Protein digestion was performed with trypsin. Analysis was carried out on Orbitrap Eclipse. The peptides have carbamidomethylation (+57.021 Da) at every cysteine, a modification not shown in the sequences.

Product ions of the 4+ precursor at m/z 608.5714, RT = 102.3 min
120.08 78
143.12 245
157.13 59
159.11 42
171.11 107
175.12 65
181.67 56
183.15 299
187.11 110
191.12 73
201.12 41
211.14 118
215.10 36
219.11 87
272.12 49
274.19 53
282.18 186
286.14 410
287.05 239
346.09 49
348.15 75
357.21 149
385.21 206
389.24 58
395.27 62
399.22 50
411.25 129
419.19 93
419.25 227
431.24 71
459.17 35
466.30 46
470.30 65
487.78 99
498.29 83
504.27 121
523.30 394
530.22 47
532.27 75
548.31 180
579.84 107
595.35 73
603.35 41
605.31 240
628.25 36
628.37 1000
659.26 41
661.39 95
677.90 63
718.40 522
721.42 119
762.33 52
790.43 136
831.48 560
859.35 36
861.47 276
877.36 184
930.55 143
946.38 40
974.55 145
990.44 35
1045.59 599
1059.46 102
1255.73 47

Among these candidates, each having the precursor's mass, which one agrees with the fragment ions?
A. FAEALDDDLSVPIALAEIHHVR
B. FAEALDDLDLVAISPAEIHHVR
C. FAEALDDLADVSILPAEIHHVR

A, i.e. FAEALDDDLSVPIALAEIHHVR.

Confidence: secure
Ion assignments: 628.37 y11^2 | 1045.59 y9 | 523.30 y9^2 | 183.15 internal PI-CO | 861.47 y7 | 419.25 y11^3 | 282.18 internal PIA | 877.36 b8 | 548.31 y4 | 974.55 y8 | 790.43 y6 | 411.25 y3 | 721.42 y13^2 | 211.14 internal PI | 187.11 internal SV | 579.84 y10^2 | 1059.46 b10-H2O | 487.78 y8^2 | 661.39 y5 | 419.19 b4 | 219.11 b2 | 120.08 F immonium | 532.27 b5 | 348.15 b3 | 595.35 internal PIALAE | 191.12 a2 | 431.24 y7^2 | 175.12 y1 | 677.90 y12^2 | 395.27 internal PIAL | 274.19 y2 | 762.33 b7 | 346.09 internal DDD | 272.12 internal AEA | 1255.73 y11 | 466.30 internal PIALA | 159.11 internal SV-CO | 201.12 internal LS | 859.35 b8-H2O | 459.17 internal LDDD | 990.44 b9
Probably co-isolated: GLDVLLTDLEK, 2+, precursor 608.35. Ions: 171.11 b2 | 286.14 b3 | 385.21 b4 | 389.24 y3 | 498.29 b5 | 605.31 y5 | 718.40 y6 | 831.48 y7 | 930.55 y8